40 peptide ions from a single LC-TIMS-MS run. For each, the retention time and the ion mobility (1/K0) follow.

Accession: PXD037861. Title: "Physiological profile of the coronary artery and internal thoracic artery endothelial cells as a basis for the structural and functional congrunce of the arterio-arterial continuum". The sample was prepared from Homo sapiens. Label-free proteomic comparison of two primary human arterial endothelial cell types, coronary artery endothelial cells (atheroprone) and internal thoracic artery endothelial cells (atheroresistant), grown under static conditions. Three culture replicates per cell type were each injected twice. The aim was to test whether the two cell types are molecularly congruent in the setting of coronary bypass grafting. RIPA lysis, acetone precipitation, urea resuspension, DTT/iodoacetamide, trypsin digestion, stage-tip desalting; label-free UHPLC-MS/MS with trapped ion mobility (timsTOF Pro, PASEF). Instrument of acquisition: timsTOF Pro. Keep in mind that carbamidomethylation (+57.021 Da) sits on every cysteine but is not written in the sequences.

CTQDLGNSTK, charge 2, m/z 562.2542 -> 1/K0 0.886, RT 6.5 min
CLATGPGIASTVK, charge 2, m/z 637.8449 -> 1/K0 0.955, RT 16.0 min
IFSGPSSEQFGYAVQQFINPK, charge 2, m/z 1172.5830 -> 1/K0 1.247, RT 38.6 min
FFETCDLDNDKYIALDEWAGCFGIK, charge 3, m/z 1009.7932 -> 1/K0 1.141, RT 41.1 min
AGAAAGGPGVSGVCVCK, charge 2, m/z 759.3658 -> 1/K0 1.007, RT 13.3 min
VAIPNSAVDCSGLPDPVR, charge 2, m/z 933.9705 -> 1/K0 1.112, RT 25.7 min
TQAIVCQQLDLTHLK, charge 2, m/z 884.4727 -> 1/K0 1.152, RT 24.2 min
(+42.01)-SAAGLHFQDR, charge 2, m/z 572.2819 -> 1/K0 0.931, RT 15.5 min
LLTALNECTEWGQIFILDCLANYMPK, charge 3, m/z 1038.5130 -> 1/K0 1.214, RT 47.2 min
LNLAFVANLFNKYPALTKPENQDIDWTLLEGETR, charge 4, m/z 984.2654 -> 1/K0 1.010, RT 45.6 min
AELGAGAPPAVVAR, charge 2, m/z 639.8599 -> 1/K0 0.950, RT 17.0 min
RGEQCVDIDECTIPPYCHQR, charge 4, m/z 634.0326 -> 1/K0 0.900, RT 17.2 min
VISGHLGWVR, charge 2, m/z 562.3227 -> 1/K0 0.928, RT 17.6 min
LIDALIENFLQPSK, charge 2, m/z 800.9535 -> 1/K0 1.060, RT 41.7 min
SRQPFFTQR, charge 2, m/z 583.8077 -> 1/K0 0.907, RT 12.1 min
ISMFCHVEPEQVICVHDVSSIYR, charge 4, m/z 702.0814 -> 1/K0 0.935, RT 30.4 min
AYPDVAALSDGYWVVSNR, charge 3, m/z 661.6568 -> 1/K0 0.920, RT 34.6 min
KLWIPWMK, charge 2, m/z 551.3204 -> 1/K0 0.885, RT 31.1 min
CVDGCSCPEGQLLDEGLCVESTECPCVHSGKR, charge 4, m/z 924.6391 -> 1/K0 1.063, RT 26.5 min
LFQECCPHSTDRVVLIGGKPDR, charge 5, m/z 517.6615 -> 1/K0 0.867, RT 17.7 min
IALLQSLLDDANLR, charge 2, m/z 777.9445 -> 1/K0 1.067, RT 42.1 min
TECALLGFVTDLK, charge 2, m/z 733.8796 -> 1/K0 1.044, RT 37.7 min
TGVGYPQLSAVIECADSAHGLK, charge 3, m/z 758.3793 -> 1/K0 1.028, RT 32.6 min
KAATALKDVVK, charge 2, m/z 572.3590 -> 1/K0 0.936, RT 8.8 min
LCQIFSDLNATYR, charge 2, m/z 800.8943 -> 1/K0 1.067, RT 28.8 min
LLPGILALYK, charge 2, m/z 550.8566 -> 1/K0 0.878, RT 35.0 min
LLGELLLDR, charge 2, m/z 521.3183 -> 1/K0 0.876, RT 30.3 min
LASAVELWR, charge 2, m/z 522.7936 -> 1/K0 0.859, RT 24.6 min
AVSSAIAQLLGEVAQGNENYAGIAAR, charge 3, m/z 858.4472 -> 1/K0 1.070, RT 43.6 min
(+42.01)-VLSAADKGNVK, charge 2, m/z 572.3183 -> 1/K0 0.920, RT 15.1 min
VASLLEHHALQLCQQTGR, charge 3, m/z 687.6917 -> 1/K0 0.910, RT 19.4 min
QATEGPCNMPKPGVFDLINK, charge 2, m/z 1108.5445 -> 1/K0 1.245, RT 28.0 min
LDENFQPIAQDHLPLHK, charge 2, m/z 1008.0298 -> 1/K0 1.189, RT 22.9 min
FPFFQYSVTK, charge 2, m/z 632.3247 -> 1/K0 0.947, RT 31.2 min
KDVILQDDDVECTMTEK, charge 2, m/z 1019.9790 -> 1/K0 1.183, RT 27.5 min
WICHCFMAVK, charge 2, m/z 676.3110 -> 1/K0 1.016, RT 20.3 min
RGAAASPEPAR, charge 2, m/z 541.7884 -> 1/K0 0.857, RT 5.9 min
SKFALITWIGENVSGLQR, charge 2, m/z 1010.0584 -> 1/K0 1.188, RT 39.0 min
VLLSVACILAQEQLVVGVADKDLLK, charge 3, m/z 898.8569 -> 1/K0 1.170, RT 46.7 min
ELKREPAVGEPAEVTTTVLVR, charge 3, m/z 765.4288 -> 1/K0 0.950, RT 21.4 min